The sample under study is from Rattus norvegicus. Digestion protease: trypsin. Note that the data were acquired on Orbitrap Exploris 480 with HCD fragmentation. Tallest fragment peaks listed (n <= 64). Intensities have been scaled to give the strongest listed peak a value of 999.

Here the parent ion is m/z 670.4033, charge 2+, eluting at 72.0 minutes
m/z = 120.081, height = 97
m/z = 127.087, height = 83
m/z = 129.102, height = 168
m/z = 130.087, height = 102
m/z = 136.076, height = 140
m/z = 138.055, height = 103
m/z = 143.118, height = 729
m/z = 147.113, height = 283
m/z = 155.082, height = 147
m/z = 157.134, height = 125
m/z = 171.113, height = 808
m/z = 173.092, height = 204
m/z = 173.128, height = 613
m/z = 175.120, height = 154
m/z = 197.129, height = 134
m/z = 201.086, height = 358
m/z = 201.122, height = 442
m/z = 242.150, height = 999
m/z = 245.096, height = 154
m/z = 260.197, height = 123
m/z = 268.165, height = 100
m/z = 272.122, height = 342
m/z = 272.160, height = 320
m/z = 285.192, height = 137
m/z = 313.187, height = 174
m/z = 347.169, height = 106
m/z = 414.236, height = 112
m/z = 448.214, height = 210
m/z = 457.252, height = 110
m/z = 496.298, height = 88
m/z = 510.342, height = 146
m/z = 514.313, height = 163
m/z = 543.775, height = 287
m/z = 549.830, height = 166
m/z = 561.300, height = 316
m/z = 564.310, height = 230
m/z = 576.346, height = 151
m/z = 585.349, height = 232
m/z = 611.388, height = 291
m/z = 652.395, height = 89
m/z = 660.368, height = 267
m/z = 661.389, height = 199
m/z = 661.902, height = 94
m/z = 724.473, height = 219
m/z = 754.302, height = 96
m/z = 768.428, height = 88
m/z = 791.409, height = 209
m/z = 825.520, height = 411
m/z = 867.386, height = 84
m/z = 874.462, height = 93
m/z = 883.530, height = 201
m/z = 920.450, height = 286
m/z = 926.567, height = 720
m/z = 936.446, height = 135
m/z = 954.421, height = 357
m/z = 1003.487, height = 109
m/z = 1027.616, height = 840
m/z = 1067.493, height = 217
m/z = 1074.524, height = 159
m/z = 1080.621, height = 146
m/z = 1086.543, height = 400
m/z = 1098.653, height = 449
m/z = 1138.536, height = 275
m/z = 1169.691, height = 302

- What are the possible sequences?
  GLAATTTITHLLK
Confidence: 0.99

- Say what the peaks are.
  129.102 is y1-H2O, 130.087 is y1-NH3, 143.118 is a2, 147.113 is y1, 155.082 is internal-AT-H2O, 171.113 is b2, 173.092 is internal-AT, 242.150 is b3, 260.197 is y2, 285.192 is a4, 313.187 is b4, 414.236 is b5, 510.342 is y4, 514.313 is y9²⁺, 549.830 is y10²⁺, 576.346 is y11-H2O²⁺, 585.349 is y11²⁺, 611.388 is y5, 724.473 is y6, 825.520 is y7, 926.567 is y8, 1027.616 is y9, 1098.653 is y10, 1169.691 is y11

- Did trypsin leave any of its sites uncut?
  No.

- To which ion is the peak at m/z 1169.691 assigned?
  Ion: y11. m/z: 1169.691. Corresponds to the last 11 residues (AATTTITHLLK), charge 1+.